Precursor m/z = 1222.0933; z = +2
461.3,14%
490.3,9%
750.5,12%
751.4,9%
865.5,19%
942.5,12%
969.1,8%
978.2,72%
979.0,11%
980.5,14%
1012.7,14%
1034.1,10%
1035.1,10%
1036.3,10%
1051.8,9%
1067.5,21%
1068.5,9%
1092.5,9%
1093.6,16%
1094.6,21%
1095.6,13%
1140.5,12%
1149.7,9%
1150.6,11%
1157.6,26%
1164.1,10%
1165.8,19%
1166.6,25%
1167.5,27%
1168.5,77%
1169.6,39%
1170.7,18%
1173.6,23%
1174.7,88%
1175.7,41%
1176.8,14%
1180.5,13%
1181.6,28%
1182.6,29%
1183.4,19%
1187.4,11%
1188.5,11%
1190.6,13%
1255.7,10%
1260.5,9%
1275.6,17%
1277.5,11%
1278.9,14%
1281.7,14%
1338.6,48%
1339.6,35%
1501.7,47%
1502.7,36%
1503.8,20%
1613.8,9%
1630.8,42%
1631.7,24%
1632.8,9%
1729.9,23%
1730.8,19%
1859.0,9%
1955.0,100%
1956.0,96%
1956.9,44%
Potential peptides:
1. YPDIPGAVEYGITSDDLFSLDR [99%]
PTMs: none
Chemical formula: C110H163N25O38
Calculated monoisotopic mass: 2442.1591 Da
Precursor mass error: +5.3 ppm
Matched intensity: 56%
Bond coverage: 14 of 21
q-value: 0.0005
Precursor neutral mass: 2442.172 Da
Residues the ladder does not order: D3-I4, P5-A7, L17-F18, S19-R22
Matched peaks:
461.3: a4+
490.3: y4+
750.5: y6+
865.5: y7+
942.5: b9+
969.1: y18-H2O++
978.2: y18++
980.5: y8+
1067.5: y9+
1068.5: y9+ 13C
1092.5: y20++
1140.5: y21++
1150.6: y10-H2O+
1168.5: y10+
1169.6: y10+ 13C
1275.6: b12+
1281.7: y11+
1338.6: y12+
1339.6: y12+ 13C
1501.7: y13+
1502.7: y13+ 13C
1613.8: y14-NH3+
1630.8: y14+
1631.7: y14+ 13C
1729.9: y15+
1730.8: y15+ 13C
1955.0: y18+
1956.0: y18+ 13C

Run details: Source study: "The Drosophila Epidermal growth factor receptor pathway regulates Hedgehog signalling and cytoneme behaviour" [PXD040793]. Source species: Drosophila melanogaster. Sample conditions: material: whole larvae; genotype: act-Gal4, Gal80ts > UAS-Ihog-RFP; treatment: RFP-Trap pull-down of Ihog-RFP; time: 18 h transgene expression; extract: RFP-Trap immunoprecipitate. Digestion protease: trypsin. Fragmentation by CID; spectra measured on LTQ Orbitrap Velos. Fragment m/z values are accurate only to about 0.5.